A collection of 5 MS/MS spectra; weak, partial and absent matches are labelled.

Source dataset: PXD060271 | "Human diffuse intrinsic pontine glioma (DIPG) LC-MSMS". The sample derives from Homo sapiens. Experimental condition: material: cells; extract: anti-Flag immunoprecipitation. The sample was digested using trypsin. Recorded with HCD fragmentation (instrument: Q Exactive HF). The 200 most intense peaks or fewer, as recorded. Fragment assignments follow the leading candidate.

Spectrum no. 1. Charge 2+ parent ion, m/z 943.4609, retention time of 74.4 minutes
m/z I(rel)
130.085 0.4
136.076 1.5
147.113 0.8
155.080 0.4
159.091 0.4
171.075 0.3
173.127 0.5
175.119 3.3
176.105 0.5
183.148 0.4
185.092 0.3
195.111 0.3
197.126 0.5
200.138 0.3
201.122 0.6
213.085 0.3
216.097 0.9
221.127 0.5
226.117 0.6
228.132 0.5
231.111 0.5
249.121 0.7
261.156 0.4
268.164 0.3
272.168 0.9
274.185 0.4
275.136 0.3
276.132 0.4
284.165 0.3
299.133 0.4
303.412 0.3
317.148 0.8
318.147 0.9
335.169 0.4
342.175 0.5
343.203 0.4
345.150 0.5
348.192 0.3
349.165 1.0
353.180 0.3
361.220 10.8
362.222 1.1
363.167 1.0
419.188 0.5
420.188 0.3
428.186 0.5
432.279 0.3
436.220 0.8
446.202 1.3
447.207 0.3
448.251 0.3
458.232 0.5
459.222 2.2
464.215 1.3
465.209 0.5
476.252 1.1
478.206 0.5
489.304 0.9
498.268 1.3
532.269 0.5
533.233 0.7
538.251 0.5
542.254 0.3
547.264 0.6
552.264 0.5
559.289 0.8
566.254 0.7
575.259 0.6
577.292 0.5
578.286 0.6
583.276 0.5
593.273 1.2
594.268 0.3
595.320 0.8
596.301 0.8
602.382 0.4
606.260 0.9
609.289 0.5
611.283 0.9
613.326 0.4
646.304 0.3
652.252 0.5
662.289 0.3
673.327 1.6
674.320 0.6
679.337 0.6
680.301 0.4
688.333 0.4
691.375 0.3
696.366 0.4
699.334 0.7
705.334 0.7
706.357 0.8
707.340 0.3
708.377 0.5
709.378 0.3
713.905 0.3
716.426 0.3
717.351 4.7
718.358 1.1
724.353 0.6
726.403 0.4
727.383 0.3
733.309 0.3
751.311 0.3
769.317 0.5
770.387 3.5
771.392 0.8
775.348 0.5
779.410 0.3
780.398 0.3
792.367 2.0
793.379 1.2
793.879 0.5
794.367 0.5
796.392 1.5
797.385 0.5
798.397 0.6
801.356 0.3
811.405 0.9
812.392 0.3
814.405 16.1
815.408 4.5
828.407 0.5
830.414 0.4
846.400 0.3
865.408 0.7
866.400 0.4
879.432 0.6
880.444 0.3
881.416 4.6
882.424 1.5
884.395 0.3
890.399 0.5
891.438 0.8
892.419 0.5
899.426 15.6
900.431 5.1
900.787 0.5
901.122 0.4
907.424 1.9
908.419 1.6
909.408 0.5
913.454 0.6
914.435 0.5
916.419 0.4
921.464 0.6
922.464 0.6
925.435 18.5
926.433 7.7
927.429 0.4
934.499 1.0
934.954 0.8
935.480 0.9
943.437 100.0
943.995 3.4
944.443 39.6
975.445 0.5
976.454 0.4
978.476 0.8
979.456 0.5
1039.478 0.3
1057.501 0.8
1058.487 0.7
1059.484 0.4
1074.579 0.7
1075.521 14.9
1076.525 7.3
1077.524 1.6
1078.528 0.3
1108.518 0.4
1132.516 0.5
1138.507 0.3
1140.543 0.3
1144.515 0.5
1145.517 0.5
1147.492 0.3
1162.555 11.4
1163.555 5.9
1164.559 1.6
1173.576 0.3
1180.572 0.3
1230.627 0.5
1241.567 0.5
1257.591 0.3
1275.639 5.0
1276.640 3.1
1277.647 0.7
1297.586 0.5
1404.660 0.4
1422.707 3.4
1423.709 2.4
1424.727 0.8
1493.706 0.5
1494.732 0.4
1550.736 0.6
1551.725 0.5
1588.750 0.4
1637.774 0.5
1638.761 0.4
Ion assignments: 175.119 = y(1) +R | 349.165 = y(2) +C[+71.0371] | 478.206 = y(3) +E | 606.260 = y(4) +Q | 705.334 = y(5) +V | 792.367 = y(6) +S | 891.438 = y(7) +V | 978.476 = y(8) +S | 1075.521 = y(9) +P | 1162.555 = y(10) +S | 1275.639 = y(11) +L | 1422.707 = y(12) +F | 1637.774 = y(15) +SGA | 249.121 = b(2) +FT | 464.215 = b(5) +SGA | 611.283 = b(6) +F | 811.405 = b(8) +LS | 775.348 = y(6)-NH3 | 1057.501 = y(9)-H2O | 1058.487 = y(9)-NH3 | 231.111 = b(2)-H2O | 318.147 = b(3)-H2O | 446.202 = b(5)-H2O | 593.273 = b(6)-H2O | 706.357 = b(7)-H2O | 221.127 = a(2) | 436.220 = a(5) | 934.954 = precursor-NH3 2+ | 216.097 = int(SGA) | 276.132 = int(GAF) | 317.148 = int(TSGA) | 348.192 = int(FLS) | 363.167 = int(SGAF) | 447.207 = b(5)-H2O iso1 | 1059.484 = y(9)-NH3 iso1 | 1076.525 = y(9) iso1 | 1077.524 = y(9) iso2 | 1078.528 = y(9) iso3 | 1163.555 = y(10) iso1 | 1164.559 = y(10) iso2 | 1276.640 = y(11) iso1 | 1277.647 = y(11) iso2 | 1423.709 = y(12) iso1
Best match: FTSGAFLSPSVSVQEC[+71.0371]R - very likely
Chemical formula: C82H128N22O27S | Error: +1.7 ppm | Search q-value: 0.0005 | Taxon: Homo sapiens | Observed mass: 1884.907 Da

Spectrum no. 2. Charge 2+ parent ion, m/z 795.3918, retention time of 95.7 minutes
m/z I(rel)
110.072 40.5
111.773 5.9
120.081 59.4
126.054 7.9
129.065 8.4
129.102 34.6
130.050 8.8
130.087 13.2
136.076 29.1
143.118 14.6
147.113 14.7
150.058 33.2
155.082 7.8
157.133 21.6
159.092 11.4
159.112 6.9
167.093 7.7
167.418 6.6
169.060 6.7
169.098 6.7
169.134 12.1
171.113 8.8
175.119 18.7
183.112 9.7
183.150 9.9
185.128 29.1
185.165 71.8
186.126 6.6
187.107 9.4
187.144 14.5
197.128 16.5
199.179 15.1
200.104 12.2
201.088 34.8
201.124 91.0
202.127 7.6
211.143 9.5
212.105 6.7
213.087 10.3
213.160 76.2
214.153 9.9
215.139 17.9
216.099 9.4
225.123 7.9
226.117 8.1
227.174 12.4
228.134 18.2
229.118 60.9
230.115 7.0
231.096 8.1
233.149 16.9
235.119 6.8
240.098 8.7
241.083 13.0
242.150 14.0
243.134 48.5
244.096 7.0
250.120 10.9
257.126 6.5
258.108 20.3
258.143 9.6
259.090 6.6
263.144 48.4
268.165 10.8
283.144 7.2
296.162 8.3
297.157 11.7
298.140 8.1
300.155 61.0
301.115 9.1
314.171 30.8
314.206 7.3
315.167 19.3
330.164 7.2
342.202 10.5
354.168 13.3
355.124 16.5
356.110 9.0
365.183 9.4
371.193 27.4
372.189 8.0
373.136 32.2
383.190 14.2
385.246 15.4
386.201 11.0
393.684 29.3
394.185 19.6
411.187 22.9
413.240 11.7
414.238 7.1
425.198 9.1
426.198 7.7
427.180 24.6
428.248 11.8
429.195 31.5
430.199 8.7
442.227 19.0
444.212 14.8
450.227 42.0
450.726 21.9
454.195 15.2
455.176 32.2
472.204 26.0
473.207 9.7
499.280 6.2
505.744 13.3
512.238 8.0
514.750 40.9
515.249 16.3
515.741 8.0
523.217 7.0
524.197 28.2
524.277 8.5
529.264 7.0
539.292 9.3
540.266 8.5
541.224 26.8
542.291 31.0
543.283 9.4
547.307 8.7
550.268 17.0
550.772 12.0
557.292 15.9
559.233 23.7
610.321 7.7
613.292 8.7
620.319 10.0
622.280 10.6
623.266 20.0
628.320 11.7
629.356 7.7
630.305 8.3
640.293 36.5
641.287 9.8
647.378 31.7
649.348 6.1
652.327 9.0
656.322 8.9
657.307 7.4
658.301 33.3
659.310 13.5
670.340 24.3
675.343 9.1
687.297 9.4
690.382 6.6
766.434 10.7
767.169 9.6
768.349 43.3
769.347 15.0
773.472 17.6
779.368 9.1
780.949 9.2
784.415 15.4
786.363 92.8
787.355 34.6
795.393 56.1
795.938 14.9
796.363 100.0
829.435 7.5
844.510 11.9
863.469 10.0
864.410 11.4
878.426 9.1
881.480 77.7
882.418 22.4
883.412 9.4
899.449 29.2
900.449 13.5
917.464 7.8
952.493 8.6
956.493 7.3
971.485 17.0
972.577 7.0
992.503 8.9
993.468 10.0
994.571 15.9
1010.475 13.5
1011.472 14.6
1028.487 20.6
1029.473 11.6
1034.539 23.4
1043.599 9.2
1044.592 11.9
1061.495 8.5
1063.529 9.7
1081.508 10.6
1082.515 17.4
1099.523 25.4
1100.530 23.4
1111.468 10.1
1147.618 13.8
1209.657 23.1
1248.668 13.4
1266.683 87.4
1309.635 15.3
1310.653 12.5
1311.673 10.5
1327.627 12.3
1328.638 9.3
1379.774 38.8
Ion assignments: 150.058 = y(1) +M | 263.144 = y(2) +I | 258.108 = b(2) +QE | 373.136 = b(3) +D | 472.204 = b(4) +V | 559.233 = b(5) +S | 658.301 = b(6) +V | 786.363 = b(7) +Q | 899.449 = b(8) +L | 1028.487 = b(9) +E | 1099.523 = b(10) +A | 1327.627 = b(12) +LD | 240.098 = b(2)-H2O | 241.083 = b(2)-NH3 | 355.124 = b(3)-H2O | 356.110 = b(3)-NH3 | 454.195 = b(4)-H2O | 455.176 = b(4)-NH3 | 541.224 = b(5)-H2O | 640.293 = b(6)-H2O | 641.287 = b(6)-NH3 | 768.349 = b(7)-H2O | 882.418 = b(8)-NH3 | 1010.475 = b(9)-H2O | 1011.472 = b(9)-NH3 | 1081.508 = b(10)-H2O | 1082.515 = b(10)-NH3 | 1309.635 = b(12)-H2O | 230.115 = a(2) | 444.212 = a(4) | 630.305 = a(6) | 795.393 = precursor 2+ | 296.162 = int(LEA-H2O) | 297.157 = int(SVQ-H2O) | 300.155 = int(ALD) | 314.171 = int(LEA) | 315.167 = int(SVQ) | 342.202 = int(LDI) | 371.193 = int(QLE) | 413.240 = int(ALDI) | 428.248 = int(SVQL) | 429.195 = int(EALD) | 442.227 = int(QLEA) | 430.199 = int(EALD) iso1 | 473.207 = b(4) iso1 | 659.310 = b(6) iso1 | 769.347 = b(7)-H2O iso1 | 900.449 = b(8) iso1 | 1100.530 = b(10) iso1 | 1328.638 = b(12) iso1
Best match: QEDVSVQLEALDIM - near certain
Chemical formula: C67H112N16O26S | Error: +2.3 ppm | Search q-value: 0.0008 | Taxon: Homo sapiens | Observed mass: 1588.769 Da

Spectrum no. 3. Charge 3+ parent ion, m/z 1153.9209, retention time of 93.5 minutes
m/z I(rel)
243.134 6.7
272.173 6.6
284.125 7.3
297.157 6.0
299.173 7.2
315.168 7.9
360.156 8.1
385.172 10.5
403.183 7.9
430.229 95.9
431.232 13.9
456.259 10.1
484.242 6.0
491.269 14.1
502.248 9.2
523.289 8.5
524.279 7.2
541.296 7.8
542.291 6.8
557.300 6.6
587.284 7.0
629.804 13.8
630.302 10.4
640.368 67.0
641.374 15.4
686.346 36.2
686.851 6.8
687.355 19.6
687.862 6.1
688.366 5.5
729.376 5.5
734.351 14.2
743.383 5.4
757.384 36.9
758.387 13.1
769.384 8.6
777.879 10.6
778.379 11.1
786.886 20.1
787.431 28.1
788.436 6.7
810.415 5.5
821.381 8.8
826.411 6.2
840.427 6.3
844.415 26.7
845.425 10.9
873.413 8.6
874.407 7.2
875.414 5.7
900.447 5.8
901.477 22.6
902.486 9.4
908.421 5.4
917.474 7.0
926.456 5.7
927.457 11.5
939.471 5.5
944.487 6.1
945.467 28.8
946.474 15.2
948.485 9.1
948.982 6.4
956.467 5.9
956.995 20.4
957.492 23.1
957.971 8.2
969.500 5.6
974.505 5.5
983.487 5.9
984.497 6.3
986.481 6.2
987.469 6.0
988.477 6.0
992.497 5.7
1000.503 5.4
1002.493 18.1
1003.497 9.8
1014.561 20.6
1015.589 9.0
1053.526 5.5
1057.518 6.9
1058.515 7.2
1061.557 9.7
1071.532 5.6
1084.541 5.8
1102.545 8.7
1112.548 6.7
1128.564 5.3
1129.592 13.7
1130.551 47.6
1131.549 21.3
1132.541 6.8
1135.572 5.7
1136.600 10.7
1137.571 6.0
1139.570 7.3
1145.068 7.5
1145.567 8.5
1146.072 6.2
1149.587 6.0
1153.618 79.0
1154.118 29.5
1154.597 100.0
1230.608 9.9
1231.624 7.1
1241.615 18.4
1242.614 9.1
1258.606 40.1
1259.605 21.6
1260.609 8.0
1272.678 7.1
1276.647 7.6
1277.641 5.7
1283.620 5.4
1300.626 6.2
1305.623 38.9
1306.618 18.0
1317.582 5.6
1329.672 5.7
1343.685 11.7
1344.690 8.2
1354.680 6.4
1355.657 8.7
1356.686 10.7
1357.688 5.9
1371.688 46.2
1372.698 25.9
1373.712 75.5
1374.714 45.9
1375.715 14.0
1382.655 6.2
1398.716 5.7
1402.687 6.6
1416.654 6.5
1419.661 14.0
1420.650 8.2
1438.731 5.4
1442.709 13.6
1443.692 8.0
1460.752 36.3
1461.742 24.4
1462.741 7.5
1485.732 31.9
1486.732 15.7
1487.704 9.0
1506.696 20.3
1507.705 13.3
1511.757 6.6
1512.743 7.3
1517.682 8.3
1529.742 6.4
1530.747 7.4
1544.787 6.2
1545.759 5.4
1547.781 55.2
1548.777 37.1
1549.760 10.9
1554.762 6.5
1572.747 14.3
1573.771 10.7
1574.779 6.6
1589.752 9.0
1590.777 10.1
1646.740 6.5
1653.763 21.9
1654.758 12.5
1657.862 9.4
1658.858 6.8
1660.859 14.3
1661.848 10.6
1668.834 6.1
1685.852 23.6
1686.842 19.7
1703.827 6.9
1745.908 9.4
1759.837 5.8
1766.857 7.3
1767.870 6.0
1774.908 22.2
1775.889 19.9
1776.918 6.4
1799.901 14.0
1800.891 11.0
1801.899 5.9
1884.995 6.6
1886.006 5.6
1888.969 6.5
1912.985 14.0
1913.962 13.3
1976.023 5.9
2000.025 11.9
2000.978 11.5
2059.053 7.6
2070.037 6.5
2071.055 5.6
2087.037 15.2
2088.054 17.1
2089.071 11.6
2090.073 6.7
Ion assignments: 430.229 = y(4) | 640.368 = y(6) +PL | 787.431 = y(7) +F | 901.477 = y(8) +N | 1014.561 = y(9) +L | 1129.592 = y(10) +D | 1276.647 = y(11) +F | 1373.712 = y(12) +P | 1460.752 = y(13) +S | 1547.781 = y(14) +S | 1660.859 = y(15) +L | 1774.908 = y(16) +N | 944.487 = y(17) 2+ +L | 456.259 = b(3) +RLE[+57.0215] | 557.300 = b(4) +T | 686.346 = b(5) +E | 757.384 = b(6) +A | 844.415 = b(7) +S | 945.467 = b(8) +T | 1002.493 = b(9) +G | 1130.551 = b(10) +Q | 1258.606 = b(11) +Q | 629.804 = b(11) 2+ | 1371.688 = b(12) +L | 1485.732 = b(13) +N | 1572.747 = b(14) +S | 786.886 = b(14) 2+ | 1685.852 = b(15) +L | 1799.901 = b(16) +N | 900.447 = b(16) 2+ | 1912.985 = b(17) +L | 956.995 = b(17) 2+ | 2000.025 = b(18) +S | 1000.503 = b(18) 2+ | 2087.037 = b(19) +S | 315.168 = y(3)-H2O | 1356.686 = y(12)-NH3 | 1529.742 = y(14)-H2O | 1530.747 = y(14)-NH3 | 1343.685 = y(25)-NH3 2+ | 826.411 = b(7)-H2O | 927.457 = b(8)-H2O | 1112.548 = b(10)-H2O | 1354.680 = b(12)-NH3 | 1554.762 = b(14)-H2O | 777.879 = b(14)-H2O 2+ | 778.379 = b(14)-NH3 2+ | 1668.834 = b(15)-NH3 | 948.485 = b(17)-NH3 2+ | 2070.037 = b(19)-NH3 | 917.474 = a(8) | 1102.545 = a(10) | 1230.608 = a(11) | 1657.862 = a(15) | 2059.053 = a(19) | 284.125 = int(PGE) | 360.156 = int(PFD) | 587.284 = int(PFDLN) | 734.351 = int(PFDLNF) | 431.232 = y(4) iso1 | 630.302 = b(11) 2+ iso1 | 641.374 = y(6) iso1 | 687.355 = b(5) iso1 | 758.387 = b(6) iso1 | 788.436 = y(7) iso1 | 845.425 = b(7) iso1 | 902.486 = y(8) iso1 | 946.474 = b(8) iso1 | 948.982 = b(17)-NH3 2+ iso1 | 957.492 = b(17) 2+ iso1 | 1003.497 = b(9) iso1 | 1131.549 = b(10) iso1 | 1259.605 = b(11) iso1 | 1260.609 = b(11) iso2 | 1277.641 = y(11) iso1 | 1357.688 = y(12)-NH3 iso1 | 1372.698 = b(12) iso1 | 1374.714 = y(12) iso1 | 1375.715 = y(12) iso2 | 1486.732 = b(13) iso1 | 1548.777 = y(14) iso1 | 1658.858 = a(15) iso1 | 1686.842 = b(15) iso1 | 1800.891 = b(16) iso1 | 1801.899 = b(16) iso2 | 2071.055 = b(19)-NH3 iso1 | 2088.054 = b(19) iso1 | 2089.071 = b(19) iso2 | 2090.073 = b(19) iso3
Best match: RLE[+57.0215]TEASTGQQLNSLNLSSPFDLNFPLPGEK - toss-up; or [+57.0215]-RLETEASTGQQLNSLNLSSPFDLNFPLPGEK - long shot
The doubt is over which residue is modified.
Observed mass: 3458.741 Da

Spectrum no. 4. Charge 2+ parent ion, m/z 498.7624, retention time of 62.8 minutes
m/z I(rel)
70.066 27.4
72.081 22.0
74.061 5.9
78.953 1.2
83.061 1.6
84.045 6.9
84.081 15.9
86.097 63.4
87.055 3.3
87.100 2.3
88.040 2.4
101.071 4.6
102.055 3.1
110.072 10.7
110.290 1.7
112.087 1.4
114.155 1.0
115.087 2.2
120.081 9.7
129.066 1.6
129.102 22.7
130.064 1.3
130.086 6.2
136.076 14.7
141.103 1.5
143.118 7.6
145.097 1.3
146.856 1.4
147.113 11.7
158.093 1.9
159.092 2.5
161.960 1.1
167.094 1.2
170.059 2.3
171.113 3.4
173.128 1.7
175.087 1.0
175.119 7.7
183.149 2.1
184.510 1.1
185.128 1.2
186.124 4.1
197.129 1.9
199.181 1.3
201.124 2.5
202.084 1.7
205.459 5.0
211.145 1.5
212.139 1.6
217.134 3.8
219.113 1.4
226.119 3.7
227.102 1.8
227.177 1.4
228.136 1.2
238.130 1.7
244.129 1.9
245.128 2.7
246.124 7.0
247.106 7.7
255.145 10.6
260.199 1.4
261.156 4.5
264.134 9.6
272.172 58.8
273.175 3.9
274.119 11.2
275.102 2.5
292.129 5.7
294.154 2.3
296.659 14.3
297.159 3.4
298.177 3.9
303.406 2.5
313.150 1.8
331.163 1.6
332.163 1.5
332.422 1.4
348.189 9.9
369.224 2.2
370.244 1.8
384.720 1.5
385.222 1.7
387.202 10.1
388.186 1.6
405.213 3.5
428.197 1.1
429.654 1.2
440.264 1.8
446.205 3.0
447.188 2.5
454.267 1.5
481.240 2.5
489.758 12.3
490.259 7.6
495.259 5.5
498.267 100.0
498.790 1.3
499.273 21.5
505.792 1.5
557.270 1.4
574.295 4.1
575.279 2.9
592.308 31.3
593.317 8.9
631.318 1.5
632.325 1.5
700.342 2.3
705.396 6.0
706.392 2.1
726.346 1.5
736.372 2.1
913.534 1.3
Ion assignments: 147.113 = y(1) +K | 261.156 = y(2) +N | 348.189 = y(3) +S | 495.259 = y(4) +F | 592.308 = y(5) +P | 296.659 = y(5) 2+ | 705.396 = y(6) +L | 292.129 = b(2) +QY | 405.213 = b(3) +L | 736.372 = b(6) +PFS | 129.102 = y(1)-H2O | 130.086 = y(1)-NH3 | 244.129 = y(2)-NH3 | 331.163 = y(3)-NH3 | 574.295 = y(5)-H2O | 575.279 = y(5)-NH3 | 274.119 = b(2)-H2O | 275.102 = b(2)-NH3 | 387.202 = b(3)-H2O | 388.186 = b(3)-NH3 | 631.318 = b(5)-H2O | 101.071 = a(1) | 264.134 = a(2) | 489.758 = precursor-H2O 2+ | 183.149 = int(LP-CO) | 202.084 = int(SN) | 211.145 = int(LP) | 217.134 = int(PF-CO) | 245.128 = int(PF) | 332.163 = int(PFS) | 446.205 = int(PFSN) | 70.066 = Imm-P | 84.045 = Imm-Q-NH3 | 84.081 = Imm-K-NH3 | 86.097 = Imm-L/I | 87.055 = Imm-N | 120.081 = Imm-F | 136.076 = Imm-Y | 87.100 = Imm-L/I iso1 | 297.159 = y(5) 2+ iso1 | 490.259 = precursor-H2O 2+ iso1 | 593.317 = y(5) iso1
Best match: QYLPFSNK - near certain
Chemical formula: C47H69N11O13 | Error: +2.6 ppm | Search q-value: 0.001 | Taxon: Homo sapiens | Observed mass: 995.510 Da

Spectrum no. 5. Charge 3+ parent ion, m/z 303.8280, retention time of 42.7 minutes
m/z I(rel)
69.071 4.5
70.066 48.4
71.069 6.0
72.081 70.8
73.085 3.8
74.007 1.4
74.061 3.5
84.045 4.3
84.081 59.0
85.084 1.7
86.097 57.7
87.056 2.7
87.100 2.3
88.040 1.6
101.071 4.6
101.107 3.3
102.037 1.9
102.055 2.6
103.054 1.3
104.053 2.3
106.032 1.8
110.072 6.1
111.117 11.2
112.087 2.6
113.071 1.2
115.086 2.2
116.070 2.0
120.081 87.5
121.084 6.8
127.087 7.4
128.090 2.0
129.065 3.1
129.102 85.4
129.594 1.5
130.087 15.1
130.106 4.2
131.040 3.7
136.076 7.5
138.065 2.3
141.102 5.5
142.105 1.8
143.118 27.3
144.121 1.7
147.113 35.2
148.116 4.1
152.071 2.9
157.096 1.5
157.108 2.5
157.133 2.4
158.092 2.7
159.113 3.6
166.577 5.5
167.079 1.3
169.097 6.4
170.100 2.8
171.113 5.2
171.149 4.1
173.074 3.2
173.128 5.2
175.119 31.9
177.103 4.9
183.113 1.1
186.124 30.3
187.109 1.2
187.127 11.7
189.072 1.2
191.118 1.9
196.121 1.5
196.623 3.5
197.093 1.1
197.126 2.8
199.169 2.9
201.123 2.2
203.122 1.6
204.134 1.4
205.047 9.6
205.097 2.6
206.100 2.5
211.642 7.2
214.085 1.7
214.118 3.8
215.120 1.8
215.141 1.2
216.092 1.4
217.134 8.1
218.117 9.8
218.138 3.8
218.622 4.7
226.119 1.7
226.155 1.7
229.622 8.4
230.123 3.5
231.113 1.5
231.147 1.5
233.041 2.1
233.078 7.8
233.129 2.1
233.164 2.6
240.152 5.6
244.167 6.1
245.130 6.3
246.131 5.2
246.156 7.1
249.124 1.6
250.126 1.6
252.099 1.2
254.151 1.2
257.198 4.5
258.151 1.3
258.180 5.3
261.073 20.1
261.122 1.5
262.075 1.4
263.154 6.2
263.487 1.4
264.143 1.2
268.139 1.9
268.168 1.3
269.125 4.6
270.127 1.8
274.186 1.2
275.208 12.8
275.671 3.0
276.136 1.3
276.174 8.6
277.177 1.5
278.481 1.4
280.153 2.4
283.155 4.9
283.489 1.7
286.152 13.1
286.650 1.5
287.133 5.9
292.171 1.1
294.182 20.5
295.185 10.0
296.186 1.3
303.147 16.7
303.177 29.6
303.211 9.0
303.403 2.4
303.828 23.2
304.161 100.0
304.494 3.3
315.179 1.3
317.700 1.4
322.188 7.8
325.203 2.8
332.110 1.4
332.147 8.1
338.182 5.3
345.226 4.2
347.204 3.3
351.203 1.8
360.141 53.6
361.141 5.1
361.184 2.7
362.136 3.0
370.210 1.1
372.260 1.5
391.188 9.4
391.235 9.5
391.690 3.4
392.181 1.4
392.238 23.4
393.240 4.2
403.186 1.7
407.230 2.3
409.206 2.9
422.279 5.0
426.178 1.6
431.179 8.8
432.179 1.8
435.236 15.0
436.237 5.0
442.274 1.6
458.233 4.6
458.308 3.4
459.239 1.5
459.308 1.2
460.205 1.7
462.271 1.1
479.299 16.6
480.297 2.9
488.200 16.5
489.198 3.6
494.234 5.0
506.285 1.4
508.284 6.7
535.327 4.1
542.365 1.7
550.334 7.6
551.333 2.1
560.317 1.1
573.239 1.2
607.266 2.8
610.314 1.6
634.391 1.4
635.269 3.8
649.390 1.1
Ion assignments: 147.113 = y(1) +K | 74.061 = y(1) 2+ | 275.208 = y(2) +K | 422.279 = y(3) +F | 211.642 = y(3) 2+ | 479.299 = y(4) +G | 240.152 = y(4) 2+ | 431.179 = b(3) +[+57.0215]-C[+57.0215]GR | 216.092 = b(3) 2+ | 488.200 = b(4) +G | 635.269 = b(5) +F | 129.102 = y(1)-H2O | 130.087 = y(1)-NH3 | 257.198 = y(2)-H2O | 258.180 = y(2)-NH3 | 129.594 = y(2)-NH3 2+ | 462.271 = y(4)-NH3 | 403.186 = a(3) | 460.205 = a(4) | 303.828 = precursor 3+ | 84.081 = Imm-K-NH3 | 101.107 = Imm-K | 112.087 = Imm-R-NH3 | 120.081 = Imm-F | 85.084 = Imm-K-NH3 iso1 | 121.084 = Imm-F iso1 | 130.106 = y(1)-H2O iso1 | 148.116 = y(1) iso1 | 432.179 = b(3) iso1 | 480.297 = y(4) iso1
Best match: [+57.0215]-C[+57.0215]GRGFKK - long shot
Observed mass: 908.462 Da